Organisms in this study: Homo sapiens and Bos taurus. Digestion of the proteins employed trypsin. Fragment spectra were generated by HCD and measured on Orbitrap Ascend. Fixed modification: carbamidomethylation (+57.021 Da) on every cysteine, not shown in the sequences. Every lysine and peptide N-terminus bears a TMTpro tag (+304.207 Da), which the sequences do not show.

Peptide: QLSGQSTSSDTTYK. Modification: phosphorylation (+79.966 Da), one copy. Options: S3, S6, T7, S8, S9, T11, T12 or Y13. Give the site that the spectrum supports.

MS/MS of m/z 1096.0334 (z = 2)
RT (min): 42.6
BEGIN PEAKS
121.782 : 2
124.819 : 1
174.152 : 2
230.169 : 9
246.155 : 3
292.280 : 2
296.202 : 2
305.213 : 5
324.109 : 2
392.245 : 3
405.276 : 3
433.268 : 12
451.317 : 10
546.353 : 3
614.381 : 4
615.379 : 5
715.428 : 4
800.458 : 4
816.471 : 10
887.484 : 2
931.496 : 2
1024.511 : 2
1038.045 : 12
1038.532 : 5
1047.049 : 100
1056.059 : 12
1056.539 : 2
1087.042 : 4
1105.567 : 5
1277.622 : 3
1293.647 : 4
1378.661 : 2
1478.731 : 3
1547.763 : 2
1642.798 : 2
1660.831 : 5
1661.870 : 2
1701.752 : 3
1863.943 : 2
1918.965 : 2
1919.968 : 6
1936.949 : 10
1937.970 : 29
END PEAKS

The evidence from y9 at 1293.647 and y11 at 1478.731 fits S3 and not S6. Putting the modification on S3 matches y9 at 1293.647 and y11 at 1478.731; putting it on T7 does not. y7 at 1105.567, y9 at 1293.647 and y11 at 1478.731 will fit S3 but will not fit S8. It sits on S3: QLS(ph)GQSTSSDTTYK.

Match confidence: 99%
Labelled peaks:
cleaved tag: 305.213
a1: 405.276
b1: 433.268
y1: 451.317
b2: 546.353
y2: 614.381
b3-H3PO4: 615.379
y3: 715.428
b5-H3PO4: 800.458
y4: 816.471
b6-H3PO4: 887.484
y5: 931.496
precursor-H3PO4^2: 1047.049
precursor-H2O^2: 1087.042
y7: 1105.567
b10-H3PO4: 1277.622
y9: 1293.647
b11-H3PO4: 1378.661
y11: 1478.731
y12-H3PO4: 1547.763
b13-H3PO4: 1642.798
y13-H3PO4: 1660.831